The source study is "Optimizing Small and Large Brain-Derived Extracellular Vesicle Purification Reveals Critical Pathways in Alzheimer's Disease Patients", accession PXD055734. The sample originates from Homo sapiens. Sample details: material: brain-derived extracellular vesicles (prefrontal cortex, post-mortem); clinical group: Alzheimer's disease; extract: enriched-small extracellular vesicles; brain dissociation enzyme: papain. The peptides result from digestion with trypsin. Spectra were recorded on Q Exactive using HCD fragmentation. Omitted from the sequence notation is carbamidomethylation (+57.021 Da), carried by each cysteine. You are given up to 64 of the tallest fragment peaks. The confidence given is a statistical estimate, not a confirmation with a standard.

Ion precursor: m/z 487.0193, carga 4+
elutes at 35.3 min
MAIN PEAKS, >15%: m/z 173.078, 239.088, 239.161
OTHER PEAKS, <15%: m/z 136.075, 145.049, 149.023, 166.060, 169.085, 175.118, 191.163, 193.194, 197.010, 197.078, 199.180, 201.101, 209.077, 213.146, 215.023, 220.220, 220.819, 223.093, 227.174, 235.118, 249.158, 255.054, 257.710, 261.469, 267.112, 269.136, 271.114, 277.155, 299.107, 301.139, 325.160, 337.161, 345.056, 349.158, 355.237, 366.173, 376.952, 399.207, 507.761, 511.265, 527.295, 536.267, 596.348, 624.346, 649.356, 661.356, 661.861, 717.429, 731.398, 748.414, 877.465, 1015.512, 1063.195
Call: PHYLLPPIHEVIHSHR [firm]
Mods: none | Calculated monoisotopic mass: 1944.0482 Da | Precursor error: -0.1 ppm | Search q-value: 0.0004 | Protein: Hyaluronan and proteoglycan link protein 2 (HAPLN2, Q9GZV7) | Location: 34-49 | Protein's organism: Homo sapiens | Precursor neutral mass: 1944.048 Da
Annotation: 175.118 y1 | 399.207 y3 | 536.267 y4 | 649.356 y5 | 748.414 y6 | 877.465 y7 | 507.761 y8²⁺ | 661.356 y11²⁺ | 235.118 b2 | 511.265 b4 | 624.346 b5 | 731.398 y6-NH3 | 596.348 a5 | 136.075 immonium Y | 661.861 y11²⁺ iso1